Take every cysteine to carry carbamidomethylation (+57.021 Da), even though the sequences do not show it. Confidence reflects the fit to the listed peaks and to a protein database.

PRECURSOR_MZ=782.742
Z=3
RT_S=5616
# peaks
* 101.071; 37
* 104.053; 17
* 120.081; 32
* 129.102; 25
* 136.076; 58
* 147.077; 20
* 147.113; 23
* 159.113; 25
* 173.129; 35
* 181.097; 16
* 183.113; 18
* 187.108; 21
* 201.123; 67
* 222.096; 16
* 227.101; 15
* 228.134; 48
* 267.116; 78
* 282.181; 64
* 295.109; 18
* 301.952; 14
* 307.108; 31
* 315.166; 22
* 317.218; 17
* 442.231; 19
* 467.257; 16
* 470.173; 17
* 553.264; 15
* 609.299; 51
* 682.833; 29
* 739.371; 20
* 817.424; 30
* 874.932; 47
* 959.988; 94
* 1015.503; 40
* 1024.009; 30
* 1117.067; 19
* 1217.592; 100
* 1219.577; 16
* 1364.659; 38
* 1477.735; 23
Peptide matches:
1) ISVQGIDGVLFPEEKEEETVK (confidence 99%)
PTMs: none; Chemical formula: C104H168N24O37; Theoretical neutral mass: 2345.2002 Da; Share of listed intensity explained: 73%; Taxon: Arabidopsis thaliana; Precursor neutral mass: 2345.204 Da; Residues the ladder does not order: G5-I6, G8-V9, P12-V20
Explained peaks: 147.11 [y1], 1217.59 [y10], 609.30 [y10++], 1364.66 [y11], 682.83 [y11++], 1477.74 [y12], 739.37 [y12++], 817.42 [y14++], 874.93 [y15++], 959.99 [y17++], 1024.01 [y18++], 1117.07 [y20++], 201.12 [b2], 129.10 [y1-H2O], 1015.50 [y18-NH3++], 183.11 [b2-H2O], 282.18 [b3-H2O], 467.26 [b5-H2O], 173.13 [a2], 159.11 [int. SV-CO], 187.11 [int. SV], 227.10 [int. PE], 228.13 [int. VQ], 315.17 [int. SVQ], 101.07 [immonium Q], 120.08 [immonium F]

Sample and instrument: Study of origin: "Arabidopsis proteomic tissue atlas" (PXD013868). The sample is from Arabidopsis thaliana. Tissues homogenized, trypsin digested; full proteome fractionated by hydrophilic strong anion exchange (24 fractions), phosphopeptides IMAC-enriched and basic RP fractionated; native SEC (Superose 6, 80 fractions); DDA on Q Exactive HF. Sample details: strain: Columbia-0; genotype: wild type. The proteins underwent trypsin digestion. The spectra come from Q Exactive HF, and fragmentation was by HCD.